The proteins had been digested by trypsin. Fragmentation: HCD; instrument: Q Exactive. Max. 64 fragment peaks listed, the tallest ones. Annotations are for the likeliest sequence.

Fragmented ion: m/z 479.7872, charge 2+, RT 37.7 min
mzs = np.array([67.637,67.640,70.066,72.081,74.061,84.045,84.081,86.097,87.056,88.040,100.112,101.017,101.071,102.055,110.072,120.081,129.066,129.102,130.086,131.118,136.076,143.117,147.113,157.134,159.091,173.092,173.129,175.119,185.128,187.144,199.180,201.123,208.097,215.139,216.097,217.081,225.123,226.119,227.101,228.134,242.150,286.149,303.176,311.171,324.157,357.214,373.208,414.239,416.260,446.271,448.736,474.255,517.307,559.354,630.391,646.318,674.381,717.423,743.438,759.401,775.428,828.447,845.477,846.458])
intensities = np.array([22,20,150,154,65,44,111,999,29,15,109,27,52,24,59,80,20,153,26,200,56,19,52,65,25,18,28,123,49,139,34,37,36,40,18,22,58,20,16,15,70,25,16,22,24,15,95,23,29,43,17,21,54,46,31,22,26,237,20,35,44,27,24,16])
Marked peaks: {"175.119": "y1", "303.176": "y2", "416.260": "y3", "517.307": "y4", "630.391": "y5", "717.423": "y6", "845.477": "y7", "242.150": "b2", "286.149": "y2-NH3", "828.447": "y7-NH3", "414.239": "y7-H2O++", "225.123": "b2-NH3", "311.171": "b3-H2O", "173.129": "int(SL-CO)", "187.144": "int(LT-CO)", "201.123": "int(SL)", "215.139": "int(LT)", "216.097": "int(QS)", "74.061": "T immonium", "84.045": "Q-NH3 immonium", "86.097": "L/I immonium", "101.071": "Q immonium"}
Matches:
#1 LQSLTLQR [0.99]
Molecular formula: C41H75N13O13
Calculated mass: 957.5607 Da
Precursor mass error: -0.9 ppm
Intensity explained: 51%
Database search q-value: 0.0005
Observed mass: 957.560 Da